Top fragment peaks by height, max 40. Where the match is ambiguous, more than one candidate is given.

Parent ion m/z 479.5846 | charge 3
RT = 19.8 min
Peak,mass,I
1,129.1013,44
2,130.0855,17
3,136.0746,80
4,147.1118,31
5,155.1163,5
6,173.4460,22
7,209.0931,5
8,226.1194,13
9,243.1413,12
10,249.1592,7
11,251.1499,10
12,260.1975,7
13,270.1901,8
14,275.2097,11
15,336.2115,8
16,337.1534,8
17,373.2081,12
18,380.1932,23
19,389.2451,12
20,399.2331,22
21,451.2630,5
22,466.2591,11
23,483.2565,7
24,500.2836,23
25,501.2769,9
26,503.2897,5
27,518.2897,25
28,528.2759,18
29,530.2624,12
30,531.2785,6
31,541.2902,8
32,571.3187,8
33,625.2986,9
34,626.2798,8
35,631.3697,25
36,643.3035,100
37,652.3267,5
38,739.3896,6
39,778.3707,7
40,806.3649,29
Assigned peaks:
mz,ion
147.1118,y(1)
275.2097,y(2)
389.2451,y(3)
518.2897,y(4)
631.3697,y(5)
270.1901,b(2)
399.2331,b(3)
528.2759,b(4)
643.3035,b(5)
806.3649,b(6)
129.1013,y(1)-H2O
130.0855,y(1)-NH3
500.2836,y(4)-H2O
625.2986,b(5)-H2O
626.2798,b(5)-NH3
778.3707,a(6)
136.0746,immonium Y
Possible identities:
  RIEEDYLENKK [99%]
Modified residues: none | Calculated mass: 1435.7307 Da | Share of listed intensity explained: 69% | Bond coverage: 9 of 10 | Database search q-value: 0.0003 | From protein: Polysaccharide deacetylase (HMPREF0397_2065, D5RFT0) | Protein positions: 274-284 | Taxon: Fusobacterium nucleatum

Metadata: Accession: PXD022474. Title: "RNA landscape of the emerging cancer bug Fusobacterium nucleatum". Taxon: Fusobacterium nucleatum subsp. nucleatum ATCC 23726. Sample details: strain: ATCC 23726. Digestion: trypsin. Spectra from Orbitrap Fusion, fragmentation method HCD.